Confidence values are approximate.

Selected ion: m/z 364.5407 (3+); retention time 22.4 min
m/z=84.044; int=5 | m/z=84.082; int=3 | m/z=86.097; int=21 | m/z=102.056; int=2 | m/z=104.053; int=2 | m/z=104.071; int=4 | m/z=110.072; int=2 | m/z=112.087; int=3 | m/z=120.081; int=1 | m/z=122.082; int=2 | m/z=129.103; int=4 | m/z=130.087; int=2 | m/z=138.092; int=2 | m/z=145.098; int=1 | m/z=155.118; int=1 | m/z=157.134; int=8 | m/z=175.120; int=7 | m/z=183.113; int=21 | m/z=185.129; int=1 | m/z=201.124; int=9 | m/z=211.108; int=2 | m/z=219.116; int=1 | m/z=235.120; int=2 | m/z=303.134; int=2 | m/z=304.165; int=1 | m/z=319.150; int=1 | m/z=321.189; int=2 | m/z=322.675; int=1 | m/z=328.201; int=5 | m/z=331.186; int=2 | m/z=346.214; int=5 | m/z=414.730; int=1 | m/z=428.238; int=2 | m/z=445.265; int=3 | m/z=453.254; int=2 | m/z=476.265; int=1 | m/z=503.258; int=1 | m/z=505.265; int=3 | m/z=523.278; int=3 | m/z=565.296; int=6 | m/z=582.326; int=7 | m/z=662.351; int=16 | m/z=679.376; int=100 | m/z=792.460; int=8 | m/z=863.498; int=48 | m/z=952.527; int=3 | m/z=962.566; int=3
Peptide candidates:
* EVAIPHNRR: 0.99
Mods: none | Chemical formula: C46H78N18O13 | Monoisotopic mass: 1090.5996 Da | Precursor error: +0.6 ppm | Explained intensity: 77% | Cleavages seen: 7 of 8 | Protein match: Kinesin-like protein KIF18A (KIF18A, Q8NI77) | Position in protein: 750-758 | Protein's organism: Homo sapiens | Precursor neutral mass: 1090.600 Da | Residues the ladder does not order: N7-R8
Interpreted peaks:
84.044	Imm-E-H2O
86.097	Imm-L/I
102.056	a1
110.072	Imm-H
112.087	Imm-R-NH3
157.134	AI-CO internal
175.120	y1
185.129	AI internal
201.124	a2
211.108	b2-H2O
235.120	PH internal
428.238	y3-NH3
445.265	y3
505.265	PHNR internal
565.296	y4-NH3
582.326	y4
662.351	y5-NH3
679.376	y5
792.460	y6
863.498	y7
962.566	y8

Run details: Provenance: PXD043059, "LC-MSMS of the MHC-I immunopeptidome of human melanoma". Organism of origin: Homo sapiens. Conditions of this sample: extract: MHC class I immunoprecipitated peptides. The peptides were not produced by a protease digestion step. Spectra were acquired on orbitrap.